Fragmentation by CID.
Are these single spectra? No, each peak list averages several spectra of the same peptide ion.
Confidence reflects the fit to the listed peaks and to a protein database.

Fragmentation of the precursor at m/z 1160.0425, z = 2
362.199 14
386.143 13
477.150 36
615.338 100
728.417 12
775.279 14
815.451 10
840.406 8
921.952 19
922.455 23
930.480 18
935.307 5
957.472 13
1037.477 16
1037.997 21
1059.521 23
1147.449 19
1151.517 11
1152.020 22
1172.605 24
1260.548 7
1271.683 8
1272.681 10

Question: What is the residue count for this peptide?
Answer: The peptide is 22 residues long.

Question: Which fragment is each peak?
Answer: {"362.199": "y4", "615.338": "y7", "728.417": "y8", "815.451": "y9", "930.480": "y10", "1059.521": "y11", "1172.605": "y12", "1271.683": "y13", "921.952": "y18++", "957.472": "y19++", "1037.477": "y20++", "477.150": "b4", "775.279": "b7", "935.307": "b8", "1147.449": "b10", "1260.548": "b11", "1151.517": "prec-NH3++", "922.455": "y18++ isotope", "1152.020": "prec-NH3++ isotope", "1272.681": "y13 isotope"}

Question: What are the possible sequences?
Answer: MNC[Carbamidomethyl]APSNC[Carbamidomethyl]LVIEDSLPGVTGGK - 99%

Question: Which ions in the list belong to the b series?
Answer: b4, b7, b8, b10 and b11.

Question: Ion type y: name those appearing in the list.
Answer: y4, y7, y8, y9, y10, y11, y12, y13, y18, y19 and y20.

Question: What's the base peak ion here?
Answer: m/z 615.338 corresponds to y7, i.e. the last 7 residues (PGVTGGK), charge 1+.

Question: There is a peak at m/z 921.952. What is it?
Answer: m/z 921.952 is y18++: the last 18 residues (PSNCLVIEDSLPGVTGGK), charge 2+.